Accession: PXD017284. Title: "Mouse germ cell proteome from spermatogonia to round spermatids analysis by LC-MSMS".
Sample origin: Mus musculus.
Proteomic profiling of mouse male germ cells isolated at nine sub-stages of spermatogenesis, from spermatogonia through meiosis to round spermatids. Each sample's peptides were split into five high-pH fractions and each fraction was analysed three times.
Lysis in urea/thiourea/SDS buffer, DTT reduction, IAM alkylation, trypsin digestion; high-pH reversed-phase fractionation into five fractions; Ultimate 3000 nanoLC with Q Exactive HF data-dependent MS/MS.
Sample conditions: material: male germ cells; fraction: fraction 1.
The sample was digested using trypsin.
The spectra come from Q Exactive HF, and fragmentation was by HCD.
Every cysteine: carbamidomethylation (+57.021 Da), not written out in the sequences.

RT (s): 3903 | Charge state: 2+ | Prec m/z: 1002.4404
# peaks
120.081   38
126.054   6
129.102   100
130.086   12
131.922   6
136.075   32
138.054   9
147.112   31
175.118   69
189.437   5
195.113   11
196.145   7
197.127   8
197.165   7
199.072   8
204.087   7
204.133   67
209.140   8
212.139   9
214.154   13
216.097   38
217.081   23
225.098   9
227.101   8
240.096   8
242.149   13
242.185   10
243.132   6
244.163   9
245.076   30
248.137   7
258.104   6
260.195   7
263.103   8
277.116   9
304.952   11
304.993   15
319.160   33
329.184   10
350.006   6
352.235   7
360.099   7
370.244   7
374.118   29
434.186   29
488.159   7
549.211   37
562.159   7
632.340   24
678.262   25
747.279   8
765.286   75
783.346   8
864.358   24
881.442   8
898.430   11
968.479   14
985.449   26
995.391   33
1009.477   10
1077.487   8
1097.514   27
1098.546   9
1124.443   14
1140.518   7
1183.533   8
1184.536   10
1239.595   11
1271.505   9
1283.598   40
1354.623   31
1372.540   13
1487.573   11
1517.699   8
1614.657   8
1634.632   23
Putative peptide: KLQFDTFEMVSEDDDGK - 99%
PTMs: none
Chemical formula: C86H130N20O33S
Precursor error: -8.3 ppm
Share of listed intensity explained: 56%
Species: Mus musculus
Neutral mass: 2002.866 Da
Fragment annotation: 120.081: immonium F | 129.102: y1-H2O | 130.086: y1-NH3 | 147.112: y1 | 199.072: int. DT-H2O | 204.133: y2 | 214.154: int. LQ-CO | 217.081: int. DT | 242.149: int. LQ | 242.185: b2 | 245.076: int. ED | 263.103: int. FD | 277.116: int. FE | 319.160: y3 | 352.235: b3-H2O | 360.099: int. EDD | 370.244: b3 | 434.186: y4 | 549.211: y5 | 632.340: b5 | 678.262: y6 | 747.279: y7-H2O | 765.286: y7 | 864.358: y8 | 995.391: y9 | 1124.443: y10 | 1140.518: b9 | 1239.595: b10 | 1271.505: y11 | 1372.540: y12 | 1487.573: y13 | 1634.632: y14